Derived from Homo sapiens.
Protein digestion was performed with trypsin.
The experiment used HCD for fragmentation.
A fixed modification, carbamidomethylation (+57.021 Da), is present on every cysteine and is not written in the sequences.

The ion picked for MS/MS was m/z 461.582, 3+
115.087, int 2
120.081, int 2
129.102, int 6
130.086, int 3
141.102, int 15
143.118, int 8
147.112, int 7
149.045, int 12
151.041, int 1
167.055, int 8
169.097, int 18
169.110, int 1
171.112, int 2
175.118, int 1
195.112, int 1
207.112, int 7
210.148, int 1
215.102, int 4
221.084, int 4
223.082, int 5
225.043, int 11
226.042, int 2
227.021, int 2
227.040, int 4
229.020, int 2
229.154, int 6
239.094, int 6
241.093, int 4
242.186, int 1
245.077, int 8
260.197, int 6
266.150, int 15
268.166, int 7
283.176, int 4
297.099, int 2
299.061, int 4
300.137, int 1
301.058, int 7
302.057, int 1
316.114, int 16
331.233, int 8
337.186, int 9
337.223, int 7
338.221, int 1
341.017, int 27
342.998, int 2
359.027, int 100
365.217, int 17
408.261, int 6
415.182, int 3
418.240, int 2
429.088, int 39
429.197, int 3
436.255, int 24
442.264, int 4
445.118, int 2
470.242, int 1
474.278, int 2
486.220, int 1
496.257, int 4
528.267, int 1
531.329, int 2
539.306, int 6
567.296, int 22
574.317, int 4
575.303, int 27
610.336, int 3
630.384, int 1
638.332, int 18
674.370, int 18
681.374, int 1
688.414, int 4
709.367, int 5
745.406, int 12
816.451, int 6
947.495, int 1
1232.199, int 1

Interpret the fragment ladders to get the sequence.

In neutral form, the 3+ precursor at m/z 461.582 has a mass of 1381.724 Da.

y series, C-terminal residue first, counted from water plus a proton (19.018):
y1 147.112: +128.094 = K
y2 260.197: +113.085 = L/I
y3 331.233: +71.036 = A
y5 575.303: +244.070 = a gap, perhaps D + E, or M(+15.99) + P
y6 674.370: +99.067 = V
y7 745.406: +71.036 = A
y8 816.451: +71.045 = A
y9 947.495: +131.044 = M
Last y -> MH+ (whole peptide): 435.24 = an unresolved gap

The b series goes from the N-terminus, and its starting value is a proton (1.007):
b2 169.097: +168.090 = a gap, perhaps A + P
b3 266.150: +97.053 = P
b4 337.186: +71.036 = A
b5 436.255: +99.069 = V
b6 567.296: +131.041 = M
b7 638.332: +71.036 = A
b8 709.367: +71.035 = A

Partial sequence: [168.090 Da]PAVMAAV[244.070 Da]ALK. L = Leu or Ile.

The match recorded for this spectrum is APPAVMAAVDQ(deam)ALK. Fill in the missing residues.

168.090 = AP (calculated 168.090)
244.070 = DQ(deam) (calculated 244.070)
Total: 1381.728 Da calculated, 1381.724 Da from the precursor.

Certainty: firm, 99%
Peak assignments: y1 (147.11); y2 (260.20); y3 (331.23); y5 (575.30); y6 (674.37); y7 (745.41); y8 (816.45); y9 (947.50); b2 (169.10); b3 (266.15); b4 (337.19); b5 (436.26); b6 (567.30); b7 (638.33); b8 (709.37); y1-H2O (129.10); y1-NH3 (130.09); y2-H2O (242.19); y4-H2O (442.26); b5-H2O (418.24); a2 (141.10); a5 (408.26); a7 (610.34); a8 (681.37); int(PAV) (268.17); int(DQ(deam)A) (316.11); int(PPAV) (365.22); int(AVDQ(deam)) (415.18); int(DQ(deam)AL) (429.20); int(PAVMA) (470.24); int(PPAVM) (496.26)